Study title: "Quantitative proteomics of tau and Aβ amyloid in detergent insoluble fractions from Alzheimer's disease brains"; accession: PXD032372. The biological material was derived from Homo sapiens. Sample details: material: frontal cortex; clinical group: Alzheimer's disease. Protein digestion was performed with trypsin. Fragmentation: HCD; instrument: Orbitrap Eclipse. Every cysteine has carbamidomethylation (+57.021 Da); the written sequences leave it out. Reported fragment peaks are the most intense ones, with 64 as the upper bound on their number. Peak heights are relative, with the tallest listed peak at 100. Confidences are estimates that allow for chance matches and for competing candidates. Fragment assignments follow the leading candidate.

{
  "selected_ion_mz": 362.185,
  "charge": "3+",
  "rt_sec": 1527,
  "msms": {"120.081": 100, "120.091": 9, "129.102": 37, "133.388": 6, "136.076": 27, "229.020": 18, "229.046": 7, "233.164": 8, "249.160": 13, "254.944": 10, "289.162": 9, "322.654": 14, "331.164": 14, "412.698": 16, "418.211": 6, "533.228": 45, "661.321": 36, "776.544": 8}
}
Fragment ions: 120.081 Imm-F; 136.076 Imm-Y; 233.164 a(2); 289.162 y(2); 322.654 y(5)-NH3++; 331.164 y(5)++; 412.698 y(6)++; 418.211 y(3); 533.228 y(4); 661.321 y(5)
Interpretation: FLYKDENR, 99%
Monoisotopic mass: 1083.5349 Da
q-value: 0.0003
Protein match: RNA-binding protein 12B (RBM12B, Q8IXT5)
Residues: 316-323
Precursor neutral mass: 1083.533 Da
Stretches of unproven order: F1-L2, N7-R8